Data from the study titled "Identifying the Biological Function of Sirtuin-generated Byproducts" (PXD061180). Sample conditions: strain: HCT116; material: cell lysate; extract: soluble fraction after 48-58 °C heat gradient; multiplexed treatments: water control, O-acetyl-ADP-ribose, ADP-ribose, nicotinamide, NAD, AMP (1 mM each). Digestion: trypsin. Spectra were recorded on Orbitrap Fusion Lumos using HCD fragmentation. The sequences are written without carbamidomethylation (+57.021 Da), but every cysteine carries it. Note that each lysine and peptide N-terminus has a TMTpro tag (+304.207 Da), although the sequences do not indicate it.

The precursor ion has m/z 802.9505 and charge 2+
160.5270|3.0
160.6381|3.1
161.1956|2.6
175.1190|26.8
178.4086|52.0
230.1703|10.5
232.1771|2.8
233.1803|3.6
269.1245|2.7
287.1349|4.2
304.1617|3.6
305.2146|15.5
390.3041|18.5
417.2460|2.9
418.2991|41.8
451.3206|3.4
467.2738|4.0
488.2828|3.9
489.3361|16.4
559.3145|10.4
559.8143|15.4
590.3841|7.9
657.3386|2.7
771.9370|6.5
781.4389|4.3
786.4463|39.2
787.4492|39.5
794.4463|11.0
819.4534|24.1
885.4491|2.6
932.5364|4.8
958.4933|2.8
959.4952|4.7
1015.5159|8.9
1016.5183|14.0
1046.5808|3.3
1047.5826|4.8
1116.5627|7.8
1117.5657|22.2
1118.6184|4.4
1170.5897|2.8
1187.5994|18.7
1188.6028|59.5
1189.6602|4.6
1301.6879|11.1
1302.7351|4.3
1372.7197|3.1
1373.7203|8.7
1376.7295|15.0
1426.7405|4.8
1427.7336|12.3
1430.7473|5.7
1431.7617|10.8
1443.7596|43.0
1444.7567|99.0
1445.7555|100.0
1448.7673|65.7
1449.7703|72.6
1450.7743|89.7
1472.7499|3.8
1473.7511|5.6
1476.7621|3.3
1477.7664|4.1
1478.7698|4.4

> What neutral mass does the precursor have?
1603.886 Da; that is (m/z − 1.00728) times 2.

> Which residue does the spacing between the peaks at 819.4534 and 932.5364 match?
Peak-to-peak difference 113.0830; matches leucine or isoleucine (L/I), residue mass 113.0841.

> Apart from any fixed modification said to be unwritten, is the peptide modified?
No reportable modification.

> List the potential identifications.
1. IATGGDINAAIER (high)

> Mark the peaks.
175.1190 y1; 287.1349 y2-NH3; 304.1617 y2; 305.2146 tag ion; 390.3041 a1; 417.2460 y3; 418.2991 b1; 488.2828 y4; 489.3361 b2; 559.3145 y5; 590.3841 b3; 786.4463 y7; 787.4492 y7 iso1; 819.4534 b6; 932.5364 b7; 958.4933 y9; 1015.5159 y10; 1046.5808 b8; 1116.5627 y11; 1187.5994 y12